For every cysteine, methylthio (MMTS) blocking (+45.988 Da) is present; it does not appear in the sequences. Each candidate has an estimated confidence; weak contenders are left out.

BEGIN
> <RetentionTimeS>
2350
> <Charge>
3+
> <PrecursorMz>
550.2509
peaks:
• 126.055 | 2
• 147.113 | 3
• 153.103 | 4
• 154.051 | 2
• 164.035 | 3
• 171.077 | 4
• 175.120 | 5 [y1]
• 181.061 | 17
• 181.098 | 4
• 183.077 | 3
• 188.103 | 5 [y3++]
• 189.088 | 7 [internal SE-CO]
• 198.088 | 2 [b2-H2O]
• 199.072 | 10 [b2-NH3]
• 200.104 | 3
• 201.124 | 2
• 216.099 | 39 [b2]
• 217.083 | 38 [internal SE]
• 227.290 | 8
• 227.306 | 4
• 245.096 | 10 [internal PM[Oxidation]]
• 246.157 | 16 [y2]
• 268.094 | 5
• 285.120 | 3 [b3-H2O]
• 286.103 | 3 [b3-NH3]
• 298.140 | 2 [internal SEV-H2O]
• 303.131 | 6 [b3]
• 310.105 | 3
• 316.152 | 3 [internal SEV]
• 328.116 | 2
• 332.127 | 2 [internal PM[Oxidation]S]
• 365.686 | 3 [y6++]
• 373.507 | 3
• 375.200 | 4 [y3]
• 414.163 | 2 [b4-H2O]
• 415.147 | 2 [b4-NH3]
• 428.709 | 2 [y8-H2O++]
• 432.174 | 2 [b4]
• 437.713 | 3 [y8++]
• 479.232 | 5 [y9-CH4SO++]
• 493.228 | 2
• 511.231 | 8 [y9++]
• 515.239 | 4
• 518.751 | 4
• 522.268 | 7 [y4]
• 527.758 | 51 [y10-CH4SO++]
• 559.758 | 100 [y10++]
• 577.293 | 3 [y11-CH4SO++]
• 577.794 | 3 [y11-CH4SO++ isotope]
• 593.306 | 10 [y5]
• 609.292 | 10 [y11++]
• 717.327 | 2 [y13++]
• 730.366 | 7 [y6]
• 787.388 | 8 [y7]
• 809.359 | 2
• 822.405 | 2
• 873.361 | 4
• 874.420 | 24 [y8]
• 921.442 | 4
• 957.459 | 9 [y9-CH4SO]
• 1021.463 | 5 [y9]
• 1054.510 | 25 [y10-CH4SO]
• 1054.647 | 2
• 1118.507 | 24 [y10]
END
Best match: SQSEVPM[Oxidation]SGHAFEAR - 99%
PTMs: oxidation on M7
Formula: C68H105N21O25S
Calculated monoisotopic mass: 1647.7311 Da
Observed mass: 1647.731 Da
Termini: one end was not made by the enzyme
Stretches of unproven order: S1-Q2

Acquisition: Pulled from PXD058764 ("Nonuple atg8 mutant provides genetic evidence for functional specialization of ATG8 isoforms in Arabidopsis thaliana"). Organism of origin: Arabidopsis thaliana. Experimental condition: strain: Col-0; material: seedlings, 7-day-old; extract: streptavidin pull-down of biotinylated proteins, on-bead trypsin digest. Enzyme used for proteolysis: trypsin. The instrument was Orbitrap Exploris 480, and the fragmentation method was HCD.